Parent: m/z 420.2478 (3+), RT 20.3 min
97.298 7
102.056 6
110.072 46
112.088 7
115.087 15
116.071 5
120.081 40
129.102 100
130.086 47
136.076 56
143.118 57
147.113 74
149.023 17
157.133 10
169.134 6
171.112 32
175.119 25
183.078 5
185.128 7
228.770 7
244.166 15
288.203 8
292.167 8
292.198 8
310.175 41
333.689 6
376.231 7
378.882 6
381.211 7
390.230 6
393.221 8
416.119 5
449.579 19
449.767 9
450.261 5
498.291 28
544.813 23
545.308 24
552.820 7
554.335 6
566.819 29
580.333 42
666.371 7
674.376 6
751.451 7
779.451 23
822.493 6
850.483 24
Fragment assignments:
imm R-NH3	112.088
y1-H2O	129.102
y1-NH3	130.086
imm Y	136.076
a2	143.118
y1	147.113
int(LA-CO)	157.133
b2	171.112
int(LA)	185.128
y2-H2O	292.167
y2	310.175
y3	381.211
y9++	544.813
b5	554.335
y10++	580.333
Hits:
* VAVRQPNLAYK (99%)
Molecular formula: C57H95N17O15
Matched intensity: 54%
From protein: NADH-ubiquinone oxidoreductase subunit (CCNA_03718, A0A0H3CCA7)
Position in protein: 31-41
Organism: Caulobacter vibrioides
Stretches of unproven order: V3-Q5, P6-L8

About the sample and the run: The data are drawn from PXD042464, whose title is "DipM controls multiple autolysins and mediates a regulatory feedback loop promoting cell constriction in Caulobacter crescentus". Biological source: Caulobacter vibrioides. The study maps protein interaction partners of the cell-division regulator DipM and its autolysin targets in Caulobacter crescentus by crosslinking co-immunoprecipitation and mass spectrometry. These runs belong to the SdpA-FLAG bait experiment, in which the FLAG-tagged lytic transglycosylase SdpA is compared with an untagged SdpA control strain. Recorded for this sample: strain: NA1000 derivative; material: cells; extract: anti-FLAG co-immunoprecipitation after formaldehyde crosslinking. Proteolytic enzyme: trypsin. The mass spectrometer used was Q Exactive Plus, with HCD as the fragmentation method.